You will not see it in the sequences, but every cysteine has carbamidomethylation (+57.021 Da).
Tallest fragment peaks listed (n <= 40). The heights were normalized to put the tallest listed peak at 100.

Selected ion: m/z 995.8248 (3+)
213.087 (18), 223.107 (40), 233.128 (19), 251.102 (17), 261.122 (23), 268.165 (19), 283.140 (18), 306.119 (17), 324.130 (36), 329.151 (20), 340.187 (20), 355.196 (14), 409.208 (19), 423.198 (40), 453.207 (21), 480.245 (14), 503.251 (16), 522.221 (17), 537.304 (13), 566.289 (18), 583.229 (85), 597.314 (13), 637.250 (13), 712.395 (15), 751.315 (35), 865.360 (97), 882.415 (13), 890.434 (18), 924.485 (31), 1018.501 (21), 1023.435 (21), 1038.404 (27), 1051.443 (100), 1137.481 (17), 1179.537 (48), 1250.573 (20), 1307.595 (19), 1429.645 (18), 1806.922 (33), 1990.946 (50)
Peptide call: HGEVCPANWKPNSATIKPDPVASLSYF 90%
PTMs: only the fixed ones
Precursor error: +1.2 ppm
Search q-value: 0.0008
Source protein: Thioredoxin peroxidase (TPx-2, Q9Y0D3)
Organism: Schistosoma mansoni
Neutral mass: 2984.453 Da
Residues whose order the peaks leave open: H1-E3, P6-A7, P11-S25, Y26-F27
Fragment matches: 213.09 PD internal; 223.11 SY-CO internal; 251.10 SY internal; 268.17 PVA internal; 283.14 PAN internal; 306.12 b3-H2O; 324.13 b3; 329.15 y2; 355.20 PVAS internal; 409.21 PDPV internal; 423.20 b4; 480.25 PDPVA internal; 583.23 b5; 597.31 PANWK internal; 751.32 b7; 865.36 b8; 1051.44 b9; 1179.54 b10; 1806.92 y17

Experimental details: Organism of origin: Schistosoma mansoni. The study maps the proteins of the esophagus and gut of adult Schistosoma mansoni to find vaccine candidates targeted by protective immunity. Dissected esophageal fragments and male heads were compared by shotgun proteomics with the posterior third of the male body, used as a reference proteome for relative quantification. The protein sample was treated with trypsin for digestion.